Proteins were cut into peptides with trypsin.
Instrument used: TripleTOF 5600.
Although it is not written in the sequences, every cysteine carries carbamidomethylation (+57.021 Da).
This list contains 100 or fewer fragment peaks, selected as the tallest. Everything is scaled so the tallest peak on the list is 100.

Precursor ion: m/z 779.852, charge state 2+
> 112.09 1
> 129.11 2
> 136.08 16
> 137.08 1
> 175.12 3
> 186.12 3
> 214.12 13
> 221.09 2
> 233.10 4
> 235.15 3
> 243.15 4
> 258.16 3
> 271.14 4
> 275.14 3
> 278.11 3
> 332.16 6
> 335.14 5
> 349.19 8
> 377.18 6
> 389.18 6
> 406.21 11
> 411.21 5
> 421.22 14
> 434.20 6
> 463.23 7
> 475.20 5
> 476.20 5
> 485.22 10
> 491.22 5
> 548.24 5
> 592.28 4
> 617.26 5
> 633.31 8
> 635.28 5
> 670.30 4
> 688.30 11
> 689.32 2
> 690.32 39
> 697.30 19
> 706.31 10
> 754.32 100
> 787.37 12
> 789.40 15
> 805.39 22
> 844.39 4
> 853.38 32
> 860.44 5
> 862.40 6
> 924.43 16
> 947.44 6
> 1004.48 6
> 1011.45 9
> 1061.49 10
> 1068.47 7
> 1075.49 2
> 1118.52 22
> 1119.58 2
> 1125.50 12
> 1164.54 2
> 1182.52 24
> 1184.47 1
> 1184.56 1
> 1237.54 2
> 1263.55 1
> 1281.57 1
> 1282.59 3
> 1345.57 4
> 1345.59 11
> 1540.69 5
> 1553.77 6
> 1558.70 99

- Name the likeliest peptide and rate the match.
  GGVYGGGSAVGPDYM(ox)R, 0.99

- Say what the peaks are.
  136.08 [Y immonium]; 137.08 [Y immonium isotope]; 175.12 [y1]; 186.12 [a3]; 214.12 [b3]; 221.09 [internal YG]; 258.16 [y2-64]; 278.11 [internal YGG]; 335.14 [internal YGGG]; 349.19 [a4]; 377.18 [b4]; 421.22 [y3-64]; 434.20 [b5]; 463.23 [a6]; 485.22 [y3]; 491.22 [b6]; 548.24 [b7]; 617.26 [b8-18]; 635.28 [b8]; 688.30 [b9-18]; 690.32 [y6-64]; 697.30 [y5]; 706.31 [b9]; 754.32 [y6]; 787.37 [b10-18]; 805.39 [b10]; 844.39 [b11-18]; 853.38 [y7]; 862.40 [b11]; 924.43 [y8]; 1004.48 [y10-64]; 1011.45 [y9]; 1068.47 [y10]; 1118.52 [y12-64]; 1125.50 [y11]; 1182.52 [y12]; 1237.54 [b14]; 1345.59 [y13]; 1558.70 [precursor]